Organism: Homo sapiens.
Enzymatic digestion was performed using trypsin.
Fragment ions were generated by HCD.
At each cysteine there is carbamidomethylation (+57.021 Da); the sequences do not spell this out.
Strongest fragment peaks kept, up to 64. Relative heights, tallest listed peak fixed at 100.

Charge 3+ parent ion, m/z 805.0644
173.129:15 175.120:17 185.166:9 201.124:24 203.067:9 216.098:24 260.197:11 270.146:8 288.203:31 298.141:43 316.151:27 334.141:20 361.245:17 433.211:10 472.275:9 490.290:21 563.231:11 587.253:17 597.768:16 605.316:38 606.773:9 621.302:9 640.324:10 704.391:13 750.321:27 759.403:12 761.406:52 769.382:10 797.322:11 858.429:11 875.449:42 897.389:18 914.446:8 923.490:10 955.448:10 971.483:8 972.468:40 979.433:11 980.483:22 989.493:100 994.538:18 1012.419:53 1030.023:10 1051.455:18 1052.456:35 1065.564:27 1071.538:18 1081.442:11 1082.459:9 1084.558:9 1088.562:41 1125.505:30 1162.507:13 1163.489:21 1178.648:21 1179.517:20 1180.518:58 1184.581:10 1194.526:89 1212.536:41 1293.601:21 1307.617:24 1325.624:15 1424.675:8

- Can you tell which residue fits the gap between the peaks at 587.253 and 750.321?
  The peaks are 163.068 apart, matching tyrosine (Y) with residue mass 163.063.

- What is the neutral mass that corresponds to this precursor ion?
  2412.171 Da = 3 × (m/z − 1.00728).

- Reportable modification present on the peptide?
  The answer is no.

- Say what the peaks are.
  int(LS-CO) at 173.129, int(LS) at 201.124, b2 at 216.098, y2 at 260.197, int(DLS-H2O) at 298.141, int(DLS) at 316.151, y3 at 361.245, y4-H2O at 472.275, y4 at 490.290, int(HYFD) at 563.231, b5 at 587.253, b10-H2O 2+ at 597.768, y5 at 605.316, b10 2+ at 606.773, y6 at 704.391, b6 at 750.321, y7 at 761.406, y8-NH3 at 858.429, y8 at 875.449, b7 at 897.389, y9-H2O at 971.483, y9-NH3 at 972.468, y9 at 989.493, b8 at 1012.419, y10-NH3 at 1071.538, y10 at 1088.562, b9 at 1125.505, b10-H2O at 1194.526, b10 at 1212.536, b11-H2O at 1307.617, b11 at 1325.624

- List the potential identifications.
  {"SQYAHYFDLSLVNNGVDETLK": "99%"}

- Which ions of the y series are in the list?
  y2, y3, y4, y5, y6, y7, y8, y9 and y10.

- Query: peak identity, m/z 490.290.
  Assignment for m/z 490.290: y4, i.e. the last 4 residues (ETLK), charge 1+.